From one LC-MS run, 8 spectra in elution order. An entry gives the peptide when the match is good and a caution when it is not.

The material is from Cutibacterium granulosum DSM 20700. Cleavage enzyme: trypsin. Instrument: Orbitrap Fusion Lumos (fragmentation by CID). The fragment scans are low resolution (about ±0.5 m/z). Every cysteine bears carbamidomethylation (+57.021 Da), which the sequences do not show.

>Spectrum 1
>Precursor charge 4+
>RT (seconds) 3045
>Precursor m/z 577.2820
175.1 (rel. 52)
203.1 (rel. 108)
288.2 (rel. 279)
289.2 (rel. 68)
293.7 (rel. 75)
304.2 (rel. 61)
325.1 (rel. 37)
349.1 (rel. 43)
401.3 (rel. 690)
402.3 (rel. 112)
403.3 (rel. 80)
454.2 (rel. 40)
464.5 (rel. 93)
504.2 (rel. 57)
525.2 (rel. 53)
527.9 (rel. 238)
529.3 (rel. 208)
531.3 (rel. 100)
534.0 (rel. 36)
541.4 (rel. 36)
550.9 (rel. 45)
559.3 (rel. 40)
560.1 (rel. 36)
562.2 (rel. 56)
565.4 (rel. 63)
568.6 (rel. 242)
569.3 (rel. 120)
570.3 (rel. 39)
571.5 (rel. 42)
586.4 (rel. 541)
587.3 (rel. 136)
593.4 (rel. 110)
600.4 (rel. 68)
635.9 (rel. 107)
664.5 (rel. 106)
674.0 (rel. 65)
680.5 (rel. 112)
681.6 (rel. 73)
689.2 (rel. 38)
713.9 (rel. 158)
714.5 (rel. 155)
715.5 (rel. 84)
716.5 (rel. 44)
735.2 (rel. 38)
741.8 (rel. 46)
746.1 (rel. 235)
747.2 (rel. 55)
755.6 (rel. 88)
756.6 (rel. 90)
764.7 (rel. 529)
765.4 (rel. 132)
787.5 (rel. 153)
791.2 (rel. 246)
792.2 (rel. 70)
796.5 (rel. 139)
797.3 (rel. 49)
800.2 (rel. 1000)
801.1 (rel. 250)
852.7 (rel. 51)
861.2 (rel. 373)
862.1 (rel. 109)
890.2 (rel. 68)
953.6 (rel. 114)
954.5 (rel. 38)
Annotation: y3 = 401.3 | y5 = 586.4 | b14²⁺ = 861.2 | y2 = 288.2 | b12²⁺ = 746.1 | y4 = 529.3 | b13-H2O²⁺ or b6-H2O = 787.5 | b13²⁺ = 796.5 | y5 isotope = 587.3 | y5-NH3 or b9-H2O²⁺ = 569.3 | b16²⁺ = 953.6 | y3 isotope = 402.3 | b11²⁺ = 680.5 | b15³⁺ = 593.4 | y11-H2O²⁺ or b16³⁺ = 635.9 | y5²⁺ = 293.7 | y1 = 175.1
Top hit: IEN(deam)HYFVNHGFMTEGQLIR
Conf.: 0.60
Not ruled out: IENHYFVN(deam)HGFMTEGQLIR 0.30
Observed mass: 2305.099 Da

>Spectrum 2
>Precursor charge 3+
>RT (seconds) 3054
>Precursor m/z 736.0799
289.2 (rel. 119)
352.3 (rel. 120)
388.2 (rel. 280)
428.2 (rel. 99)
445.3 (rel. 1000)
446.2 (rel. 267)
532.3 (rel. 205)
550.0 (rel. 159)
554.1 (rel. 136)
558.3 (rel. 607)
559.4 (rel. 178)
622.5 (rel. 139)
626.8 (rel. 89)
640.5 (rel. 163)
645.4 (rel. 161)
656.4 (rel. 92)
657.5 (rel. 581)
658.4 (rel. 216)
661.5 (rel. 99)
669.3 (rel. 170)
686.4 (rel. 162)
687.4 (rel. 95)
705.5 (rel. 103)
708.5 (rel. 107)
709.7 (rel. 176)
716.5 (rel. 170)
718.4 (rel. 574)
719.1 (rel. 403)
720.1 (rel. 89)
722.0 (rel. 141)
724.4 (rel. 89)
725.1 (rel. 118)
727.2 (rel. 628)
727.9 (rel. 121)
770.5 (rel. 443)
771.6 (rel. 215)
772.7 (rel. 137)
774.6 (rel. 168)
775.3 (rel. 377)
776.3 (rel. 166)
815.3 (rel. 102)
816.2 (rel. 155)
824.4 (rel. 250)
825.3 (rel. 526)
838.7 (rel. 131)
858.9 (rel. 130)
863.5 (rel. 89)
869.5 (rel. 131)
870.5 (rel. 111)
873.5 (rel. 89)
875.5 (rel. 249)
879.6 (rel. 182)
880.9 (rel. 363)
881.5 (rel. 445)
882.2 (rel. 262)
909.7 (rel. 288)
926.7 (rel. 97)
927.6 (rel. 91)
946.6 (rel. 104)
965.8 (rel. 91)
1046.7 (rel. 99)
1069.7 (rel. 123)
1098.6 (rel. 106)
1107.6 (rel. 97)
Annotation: y4 = 445.3 | y5 = 558.3 | y6 = 657.5 | b15²⁺ = 718.4 | y7 = 770.5 | b16²⁺ = 775.3 | b18²⁺ = 880.9 | b19²⁺ = 909.7 | y3 = 388.2 | y4 isotope = 446.2 | b17²⁺ = 824.4 | y6 isotope = 658.4 | y7 isotope = 771.6 | b6-H2O = 532.3 | b9 = 879.6 | y5 isotope = 559.4 | b14²⁺ = 669.3 | b13²⁺ = 640.5 | y11²⁺ = 550.0 | y8 = 869.5 | y2 = 289.2 | y11 = 1098.6 | y4-NH3 = 428.2 | y9 = 926.7 | b11 = 1107.6
Top hit: KVGHAGTLDPMATGVLVIGVNR as its M+1 isotope
Conf.: 0.99
Observed mass: 2205.218 Da (M+1 peak); Stretches of unproven order: K1-D9, P10-M11, A12-T13, N21-R22

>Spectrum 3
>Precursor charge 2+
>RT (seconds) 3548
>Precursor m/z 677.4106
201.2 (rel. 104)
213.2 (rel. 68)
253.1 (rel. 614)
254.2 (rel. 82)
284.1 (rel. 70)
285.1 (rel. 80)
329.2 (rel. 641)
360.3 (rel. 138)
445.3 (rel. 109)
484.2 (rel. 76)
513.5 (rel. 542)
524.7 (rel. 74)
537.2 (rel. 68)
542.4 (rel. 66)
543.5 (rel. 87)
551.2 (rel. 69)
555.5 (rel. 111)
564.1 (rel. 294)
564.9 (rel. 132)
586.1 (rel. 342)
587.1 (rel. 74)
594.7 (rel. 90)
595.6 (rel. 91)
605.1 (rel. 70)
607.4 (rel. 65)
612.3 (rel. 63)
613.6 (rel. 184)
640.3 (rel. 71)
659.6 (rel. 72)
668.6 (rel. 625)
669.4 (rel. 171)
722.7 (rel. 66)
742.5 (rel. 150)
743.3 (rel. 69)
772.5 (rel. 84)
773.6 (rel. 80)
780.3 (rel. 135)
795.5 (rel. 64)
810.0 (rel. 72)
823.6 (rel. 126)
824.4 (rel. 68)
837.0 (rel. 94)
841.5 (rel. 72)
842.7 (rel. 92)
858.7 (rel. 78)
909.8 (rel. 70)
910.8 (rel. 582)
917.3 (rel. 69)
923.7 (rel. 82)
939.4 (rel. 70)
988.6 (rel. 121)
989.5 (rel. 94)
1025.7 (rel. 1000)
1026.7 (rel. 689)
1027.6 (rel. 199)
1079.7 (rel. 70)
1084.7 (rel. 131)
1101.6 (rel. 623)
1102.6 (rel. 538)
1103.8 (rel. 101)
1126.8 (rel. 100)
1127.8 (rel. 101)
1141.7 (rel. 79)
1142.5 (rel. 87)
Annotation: y10 = 1025.7 | y10 isotope = 1026.7 | b4 = 329.2 | prec-H2O²⁺ = 668.6 | y10²⁺ = 513.5 | y11²⁺ = 564.1 | y12²⁺ = 613.6 | y7 = 742.5 | y4 = 445.3 | y11 = 1126.8 | b12 = 1079.7 | y7 isotope = 743.3 | b7 = 612.3
Top hit: GAVTPADIALAVKK
Conf.: 0.60
Observed mass: 1352.807 Da

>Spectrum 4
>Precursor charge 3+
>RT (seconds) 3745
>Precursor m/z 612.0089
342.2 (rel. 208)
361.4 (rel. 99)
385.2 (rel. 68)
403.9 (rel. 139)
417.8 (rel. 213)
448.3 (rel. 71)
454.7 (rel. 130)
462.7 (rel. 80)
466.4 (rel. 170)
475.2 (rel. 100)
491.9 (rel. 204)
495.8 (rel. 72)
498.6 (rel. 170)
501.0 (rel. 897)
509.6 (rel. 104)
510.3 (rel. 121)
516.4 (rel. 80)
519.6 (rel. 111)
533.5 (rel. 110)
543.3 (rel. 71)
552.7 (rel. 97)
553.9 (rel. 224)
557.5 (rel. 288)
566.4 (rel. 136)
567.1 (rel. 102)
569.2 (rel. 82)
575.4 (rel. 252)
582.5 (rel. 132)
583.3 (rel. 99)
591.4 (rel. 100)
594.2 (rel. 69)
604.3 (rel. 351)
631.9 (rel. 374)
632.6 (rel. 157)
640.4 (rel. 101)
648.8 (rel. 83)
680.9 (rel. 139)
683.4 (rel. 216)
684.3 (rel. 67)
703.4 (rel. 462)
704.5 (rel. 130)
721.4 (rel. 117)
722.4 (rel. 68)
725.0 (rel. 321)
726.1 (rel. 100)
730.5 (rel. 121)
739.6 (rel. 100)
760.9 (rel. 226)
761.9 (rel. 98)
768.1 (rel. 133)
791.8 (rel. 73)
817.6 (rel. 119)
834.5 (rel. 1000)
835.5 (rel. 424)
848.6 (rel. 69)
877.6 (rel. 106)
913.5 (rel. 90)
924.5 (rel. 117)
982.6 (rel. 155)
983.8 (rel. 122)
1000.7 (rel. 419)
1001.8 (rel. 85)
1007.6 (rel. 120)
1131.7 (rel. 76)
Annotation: b7 = 834.5 | y9²⁺ = 501.0 | y6 = 703.4 | b7 isotope = 835.5 | y9 = 1000.7 | y5 = 604.3 | y10²⁺ or b10-H2O²⁺ = 557.5 | b7²⁺ = 417.8 | b8²⁺ = 466.4 | b10²⁺ = 566.4 | y6 isotope = 704.5 | b6 = 721.4 | b9²⁺ or y13³⁺ = 509.6 | y4 = 475.2 | b6²⁺ = 361.4 | y9 isotope = 1001.8 | b10 = 1131.7 | b6 isotope = 722.4
Top hit: PPLHEFLPSLVEQSLK
Conf.: 0.90
Observed mass: 1833.005 Da; Stretches of unproven order: P1-F6, S9-L10, Q13-K16

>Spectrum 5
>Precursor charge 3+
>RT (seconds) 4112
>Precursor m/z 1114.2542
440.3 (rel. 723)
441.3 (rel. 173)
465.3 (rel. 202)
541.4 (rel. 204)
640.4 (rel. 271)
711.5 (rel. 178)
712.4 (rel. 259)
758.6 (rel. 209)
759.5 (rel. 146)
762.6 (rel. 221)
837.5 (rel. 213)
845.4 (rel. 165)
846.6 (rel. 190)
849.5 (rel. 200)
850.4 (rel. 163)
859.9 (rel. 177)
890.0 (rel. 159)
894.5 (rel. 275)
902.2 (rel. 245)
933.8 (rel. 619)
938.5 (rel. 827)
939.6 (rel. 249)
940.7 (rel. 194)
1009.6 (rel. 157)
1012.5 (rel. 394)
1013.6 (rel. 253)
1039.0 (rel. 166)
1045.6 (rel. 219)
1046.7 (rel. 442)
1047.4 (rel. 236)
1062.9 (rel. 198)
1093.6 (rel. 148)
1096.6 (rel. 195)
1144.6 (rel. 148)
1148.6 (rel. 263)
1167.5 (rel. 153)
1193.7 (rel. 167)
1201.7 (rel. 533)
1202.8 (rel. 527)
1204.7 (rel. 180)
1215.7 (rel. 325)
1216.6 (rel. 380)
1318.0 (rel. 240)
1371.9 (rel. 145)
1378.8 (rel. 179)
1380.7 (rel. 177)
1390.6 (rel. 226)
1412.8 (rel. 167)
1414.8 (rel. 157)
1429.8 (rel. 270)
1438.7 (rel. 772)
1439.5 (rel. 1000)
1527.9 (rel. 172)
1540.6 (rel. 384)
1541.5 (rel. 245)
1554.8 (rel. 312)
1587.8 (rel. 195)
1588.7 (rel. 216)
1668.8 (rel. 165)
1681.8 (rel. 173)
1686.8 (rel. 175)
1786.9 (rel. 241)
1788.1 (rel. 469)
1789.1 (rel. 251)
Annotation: no assignments
Top hit: unassigned
Observed mass: 3339.741 Da

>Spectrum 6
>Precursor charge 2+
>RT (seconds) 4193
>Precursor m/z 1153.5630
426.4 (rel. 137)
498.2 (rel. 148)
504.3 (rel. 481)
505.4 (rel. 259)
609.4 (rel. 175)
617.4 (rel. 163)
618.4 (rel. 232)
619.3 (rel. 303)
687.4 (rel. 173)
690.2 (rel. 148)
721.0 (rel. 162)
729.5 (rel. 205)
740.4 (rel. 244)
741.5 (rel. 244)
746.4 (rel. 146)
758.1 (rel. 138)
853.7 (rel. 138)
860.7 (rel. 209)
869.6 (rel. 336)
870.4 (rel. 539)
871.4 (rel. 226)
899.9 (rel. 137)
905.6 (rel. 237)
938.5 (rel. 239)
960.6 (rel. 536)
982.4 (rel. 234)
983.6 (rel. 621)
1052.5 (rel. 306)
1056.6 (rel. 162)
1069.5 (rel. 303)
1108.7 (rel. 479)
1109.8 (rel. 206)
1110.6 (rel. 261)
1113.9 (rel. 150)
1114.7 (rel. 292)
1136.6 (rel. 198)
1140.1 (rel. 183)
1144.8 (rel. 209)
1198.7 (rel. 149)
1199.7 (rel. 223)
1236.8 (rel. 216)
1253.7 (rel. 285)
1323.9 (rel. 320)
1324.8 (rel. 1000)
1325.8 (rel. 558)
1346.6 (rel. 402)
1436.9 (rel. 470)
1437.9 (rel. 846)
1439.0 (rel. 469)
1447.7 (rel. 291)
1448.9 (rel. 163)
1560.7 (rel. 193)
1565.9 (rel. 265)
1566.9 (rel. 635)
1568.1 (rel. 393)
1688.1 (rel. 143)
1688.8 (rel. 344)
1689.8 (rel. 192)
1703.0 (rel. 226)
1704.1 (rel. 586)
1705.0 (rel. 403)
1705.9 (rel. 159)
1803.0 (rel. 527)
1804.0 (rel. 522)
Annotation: b8 = 983.6 | b7 = 870.4 | y8 = 960.6 | b15 = 1803.0 | b15 isotope = 1804.0 | y4 = 504.3 | y12 = 1436.9 | b11 = 1346.6 | b14 = 1688.8 | y11 = 1323.9 | b9-H2O = 1052.5 | b12 = 1447.7 | y13 = 1565.9 | b6 = 741.5 | y5 = 618.4 | y14 = 1703.0 | b7 isotope = 871.4 | b10 = 1199.7 | y10 = 1236.8 | prec-H2O²⁺ = 1144.8 | y6-NH3 = 729.5 | b13 = 1560.7 | b14 isotope = 1689.8 | y6 = 746.4
Top hit: MEDN(deam)LHELSEFTLQNPIFK
Conf.: 0.85
Observed mass: 2305.111 Da; Stretches of unproven order: M1-L5, P16-K19

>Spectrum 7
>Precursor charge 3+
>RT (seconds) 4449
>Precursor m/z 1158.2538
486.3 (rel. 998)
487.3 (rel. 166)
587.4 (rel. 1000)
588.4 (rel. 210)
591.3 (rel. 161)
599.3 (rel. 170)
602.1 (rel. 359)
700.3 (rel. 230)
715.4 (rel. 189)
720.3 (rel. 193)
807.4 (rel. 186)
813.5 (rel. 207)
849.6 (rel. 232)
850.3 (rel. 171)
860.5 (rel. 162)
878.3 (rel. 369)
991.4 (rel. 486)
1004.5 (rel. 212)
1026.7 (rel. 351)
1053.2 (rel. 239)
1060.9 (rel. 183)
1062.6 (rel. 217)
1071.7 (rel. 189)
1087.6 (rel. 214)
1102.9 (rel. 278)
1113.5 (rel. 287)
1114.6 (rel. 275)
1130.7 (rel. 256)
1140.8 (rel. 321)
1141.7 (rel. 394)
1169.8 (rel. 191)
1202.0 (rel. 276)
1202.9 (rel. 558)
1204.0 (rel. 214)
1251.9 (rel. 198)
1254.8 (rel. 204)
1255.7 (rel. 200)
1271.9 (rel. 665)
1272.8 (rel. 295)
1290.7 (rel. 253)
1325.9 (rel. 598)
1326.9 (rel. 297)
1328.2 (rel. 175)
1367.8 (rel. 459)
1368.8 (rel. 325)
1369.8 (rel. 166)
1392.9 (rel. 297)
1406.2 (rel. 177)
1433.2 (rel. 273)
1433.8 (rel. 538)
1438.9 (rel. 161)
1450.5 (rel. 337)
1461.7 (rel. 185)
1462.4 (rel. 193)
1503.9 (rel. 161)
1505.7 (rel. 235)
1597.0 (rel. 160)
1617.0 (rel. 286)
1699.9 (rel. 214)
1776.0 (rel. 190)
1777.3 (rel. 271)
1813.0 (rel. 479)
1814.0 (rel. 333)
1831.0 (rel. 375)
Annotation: y5 = 587.4 | y26²⁺ = 1271.9 | y11 = 1202.9 | b12 = 1367.8 | y11²⁺ = 602.1 | y29²⁺ = 1450.5 | b12 isotope = 1368.8 | y28²⁺ = 1392.9 | y11 isotope = 1204.0 | y5 isotope = 588.4 | b10 = 1169.8 | y6 = 715.4 | y27²⁺ = 1328.2
Top hit: VITFIDELHTVVGAGASGEGAMDAGN(deam)MLKPMLAR
Conf.: 0.30
Not ruled out: VITFIDELHTVVGAGASGEGAMDAGNMLKPMLAR as its M+1 isotope 0.10
Observed mass: 3471.740 Da

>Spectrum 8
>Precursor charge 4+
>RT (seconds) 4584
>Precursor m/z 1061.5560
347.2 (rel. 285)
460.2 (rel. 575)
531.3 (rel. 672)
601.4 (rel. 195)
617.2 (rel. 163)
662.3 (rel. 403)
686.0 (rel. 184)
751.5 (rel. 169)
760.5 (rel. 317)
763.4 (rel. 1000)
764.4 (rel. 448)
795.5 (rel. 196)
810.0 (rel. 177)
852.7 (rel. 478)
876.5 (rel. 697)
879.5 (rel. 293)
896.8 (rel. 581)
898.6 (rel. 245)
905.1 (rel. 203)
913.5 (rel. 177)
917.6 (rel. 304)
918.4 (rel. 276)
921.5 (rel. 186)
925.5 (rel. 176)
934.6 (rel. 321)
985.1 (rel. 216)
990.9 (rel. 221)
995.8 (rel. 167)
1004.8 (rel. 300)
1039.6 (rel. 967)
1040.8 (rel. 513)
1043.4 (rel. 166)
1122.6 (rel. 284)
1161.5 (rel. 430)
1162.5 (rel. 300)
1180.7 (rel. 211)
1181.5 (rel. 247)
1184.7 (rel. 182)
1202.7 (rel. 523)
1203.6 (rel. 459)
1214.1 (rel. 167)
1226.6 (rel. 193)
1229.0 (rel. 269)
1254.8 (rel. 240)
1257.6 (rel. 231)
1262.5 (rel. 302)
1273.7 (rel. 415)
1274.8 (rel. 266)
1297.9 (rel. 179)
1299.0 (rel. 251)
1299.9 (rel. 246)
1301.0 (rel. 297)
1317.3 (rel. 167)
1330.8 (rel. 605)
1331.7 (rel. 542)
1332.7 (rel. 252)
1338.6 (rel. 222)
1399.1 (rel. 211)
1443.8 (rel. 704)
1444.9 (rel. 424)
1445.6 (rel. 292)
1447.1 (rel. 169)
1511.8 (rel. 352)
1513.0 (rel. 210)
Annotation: y7 = 763.4 | y9 = 1039.6 | y13 = 1443.8 | y8 = 876.5 | y5 = 531.3 | y12 = 1330.8 | b25³⁺ = 896.8 | y4 = 460.2 | y12 isotope = 1331.7 | y10 = 1202.7 | y9 isotope = 1040.8 | y10 isotope = 1203.6 | y7 isotope = 764.4 | y21²⁺ = 1161.5 | y13 isotope = 1444.9 | y11 = 1273.7 | y6 = 662.3 | b14 = 1511.8 | b26³⁺ = 934.6 | b7 = 760.5 | y36³⁺ = 1301.0 | y3 = 347.2 | y11 isotope = 1274.8 | y24²⁺ or y37-H2O³⁺ = 1338.6 | b14 isotope = 1513.0 | a12 = 1297.9 | b23³⁺ = 810.0 | y20³⁺ = 751.5 | b23²⁺ = 1214.1
Top hit: VLMLSTN(deam)NILKPADGR(cit)PVALPSHEMIIGAYYLTMALDGR
Conf.: 0.75
Not ruled out: VLMLSTNN(deam)ILKPADGR(cit)PVALPSHEMIIGAYYLTMALDGR 0.20
Observed mass: 4242.195 Da